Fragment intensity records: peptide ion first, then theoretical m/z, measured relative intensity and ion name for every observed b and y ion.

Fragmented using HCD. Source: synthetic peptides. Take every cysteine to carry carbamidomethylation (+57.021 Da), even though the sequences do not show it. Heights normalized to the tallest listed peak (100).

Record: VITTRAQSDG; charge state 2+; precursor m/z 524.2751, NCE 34
191.066	4	y2+
213.160	17	b2+
278.098	3	y3+
314.207	1	b3+
406.157	1	y4+
418.199	1	y8++
474.741	1	y9++
477.194	1	y5+
571.356	2	b5+
633.295	3	y6+
642.393	1	b6+
734.343	10	y7+
770.452	6	b7+
835.390	100	y8+
857.484	2	b8+
948.474	10	y9+

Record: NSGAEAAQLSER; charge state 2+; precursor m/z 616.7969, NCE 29
175.119	12	y1+
202.082	49	b2+
259.104	43	b3+
304.162	7	y2+
330.141	24	b4+
391.194	30	y3+
452.230	1	y8++
459.183	10	b5+
504.278	28	y4+
530.221	5	b6+
559.775	2	y11++
601.258	3	b7+
632.336	39	y5+
703.373	81	y6+
729.316	2	b8+
774.410	100	y7+
842.400	2	b9+
903.453	89	y8+
974.490	34	y9+
1031.512	70	y10+
1118.544	4	y11+

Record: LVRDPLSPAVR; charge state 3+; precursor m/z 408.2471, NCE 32
175.119	23	y1+
185.134	1	b3++
213.160	6	b2+
221.642	39	y4++
242.648	22	b4++
265.158	4	y5++
274.187	9	y2+
291.174	10	b5++
345.224	35	y3+
347.716	1	b6++
369.261	6	b3+
391.232	2	b7++
442.277	100	y4+
484.288	37	b4+
505.791	5	y9++
529.309	61	y5+
555.325	5	y10++
581.341	39	b5+
642.393	2	y6+
694.425	20	b6+
739.446	3	y7+
781.457	5	b7+

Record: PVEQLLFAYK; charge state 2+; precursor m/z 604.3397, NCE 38
147.113	100	y1+
197.128	70	b2+
310.176	42	y2+
326.171	29	b3+
381.213	32	y3+
454.230	30	b4+
528.282	34	y4+
567.314	19	b5+
641.366	21	y5+
754.450	18	y6+
1011.551	15	y8+

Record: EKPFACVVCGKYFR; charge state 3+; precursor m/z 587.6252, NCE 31
175.119	6	y1+
258.145	3	b2+
307.176	1	y4++
322.187	4	y2+
335.687	2	y5++
355.198	1	b3+
415.703	6	y6++
416.705	1	b7++
465.237	4	y7++
466.239	1	b8++
485.251	13	y3+
514.771	3	y8++
573.303	1	b5+
594.786	14	y9++
613.346	3	y4+
630.305	33	y10++
670.367	15	y5+
703.839	22	y11++
733.334	1	b6+
752.365	100	y12++
830.398	26	y6+
832.402	4	b7+
929.466	20	y7+
931.471	3	b8+
1028.535	8	y8+
1188.565	8	y9+
1259.602	10	y10+
1406.671	2	y11+

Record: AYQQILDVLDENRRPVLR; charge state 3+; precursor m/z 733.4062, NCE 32
175.119	21	y1+
235.108	34	b2+
363.166	34	b3+
398.767	3	y6++
455.788	17	y7++
484.324	14	y4+
491.225	32	b4+
520.310	70	y8++
577.823	8	y9++
604.309	17	b5+
634.365	10	y10++
640.425	4	y5+
683.899	76	y11++
717.393	2	b6+
741.413	45	y12++
797.955	100	y13++
854.497	72	y14++
857.947	2	b14++
918.526	82	y15++
931.488	2	b8+
982.555	48	y16++
1012.550	7	b17++
1039.612	3	y8+

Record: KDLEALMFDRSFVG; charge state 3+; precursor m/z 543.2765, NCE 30
175.108	21	y2+
244.129	5	b2+
279.150	1	b5++
322.176	1	y3+
335.692	1	b6++
357.213	5	b3+
401.212	1	b7++
414.206	3	y7++
474.747	1	b8++
479.726	1	y8++
486.256	6	b4+
532.260	1	b9++
557.293	40	b5+
565.309	6	y5+
610.311	7	b10++
636.308	1	y11++
653.827	43	b11++
670.377	73	b6+
680.336	26	y6+
727.361	100	b12++
776.895	11	b13++
801.417	18	b7+
827.405	64	y7+
948.486	1	b8+
958.445	17	y8+
1063.513	1	b9+
1306.646	1	b11+

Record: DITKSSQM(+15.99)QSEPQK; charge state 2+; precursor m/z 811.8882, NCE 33
147.113	12	y1+
229.118	19	b2+
372.224	100	y3+
588.299	15	y5+
647.309	27	y11++
697.833	44	y12++
1078.483	18	y9+
1165.515	37	y10+
1251.552	14	b11+

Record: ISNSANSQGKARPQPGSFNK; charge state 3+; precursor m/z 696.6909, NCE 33
147.113	25	y1+
201.123	34	b2+
261.156	25	y2+
408.224	14	y3+
643.852	19	y12++
649.330	41	y6+
707.881	22	y13++
751.397	62	y14++
797.408	14	b16++
808.419	86	y15++
843.937	63	y16++
874.442	17	y8+
887.453	66	y17++
944.475	91	y18++
971.480	21	b19++
987.991	100	y19++

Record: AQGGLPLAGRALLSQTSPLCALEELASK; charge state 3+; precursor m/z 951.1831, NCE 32
147.113	12	y1+
200.103	49	b2+
234.145	16	y2+
257.124	8	b3+
305.182	21	y3+
314.146	23	b4+
418.266	19	y4+
427.230	27	b5+
524.283	2	b6+
547.309	14	y5+
553.327	3	b12++
615.824	27	y11++
637.367	3	b7+
659.340	8	y12++
676.351	16	y6+
708.404	4	b8+
767.939	3	b16++
789.435	11	y7+
860.472	18	y8+
873.951	3	y16++
921.526	3	b10+
1020.503	19	y9+
1072.573	10	y20++
1105.648	7	b12+
1108.091	7	y21++
1133.587	7	y10+
1213.160	100	y23++
1218.732	9	b13+
1230.640	45	y11+
1269.702	5	y24++
1298.212	4	y25++
1317.672	18	y12+
1326.723	30	y26++
1418.720	10	y13+
1433.822	3	b15+
1621.902	5	b17+

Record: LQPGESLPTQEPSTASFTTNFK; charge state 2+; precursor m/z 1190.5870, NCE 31
147.113	3	y1+
242.150	25	b2+
294.181	14	y2+
408.224	11	y3+
509.272	15	y4+
610.320	15	y5+
612.299	7	b6+
725.383	29	b7+
757.388	11	y6+
828.399	17	y15++
844.420	17	y7+
884.941	7	y16++
915.457	18	y8+
1016.505	7	y9+
1070.016	59	y20++
1103.537	6	y10+
1180.584	5	b11+
1200.589	100	y11+
1329.632	25	y12+
1457.691	5	y13+
1558.738	7	y14+
1655.791	98	y15+
1768.875	7	y16+
1855.907	6	y17+

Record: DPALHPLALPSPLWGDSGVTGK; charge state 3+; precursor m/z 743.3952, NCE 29
147.113	7	y1+
204.134	3	y2+
213.087	4	b2+
284.124	3	b3+
305.182	4	y3+
408.224	3	b8++
453.719	3	y9++
464.766	3	b9++
534.267	5	b5+
548.304	6	y6+
556.809	2	b11++
558.788	20	y11++
602.304	3	y12++
605.335	6	b12++
650.830	9	y13++
663.331	5	y7+
720.352	19	y8+
744.404	100	b7+
754.917	3	b14++
815.441	8	b8+
906.432	24	y9+
916.489	5	y18++
928.525	24	b9+
1019.516	6	y10+
1112.610	9	b11+
1116.568	6	y11+
1322.747	6	b13+

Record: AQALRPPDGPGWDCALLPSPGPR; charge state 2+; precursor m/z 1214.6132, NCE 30
175.119	2	y1+
271.140	3	b3+
426.246	4	y4+
540.325	16	b5+
610.331	6	y6+
723.415	2	y7+
849.458	100	b8+
944.954	8	y18++
1067.567	20	y10+
1182.594	5	y11+
1361.660	17	b13+
1579.769	61	y15+
1888.901	6	y18+

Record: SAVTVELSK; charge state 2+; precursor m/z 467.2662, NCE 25
147.113	21	y1+
159.076	48	b2+
234.145	5	y2+
258.145	21	b3+
338.697	2	y6++
347.229	4	y3+
359.193	6	b4+
388.232	30	y7++
458.261	23	b5+
476.271	11	y4+
575.340	28	y5+
587.304	4	b6+
676.388	100	y6+
775.456	64	y7+
846.493	3	y8+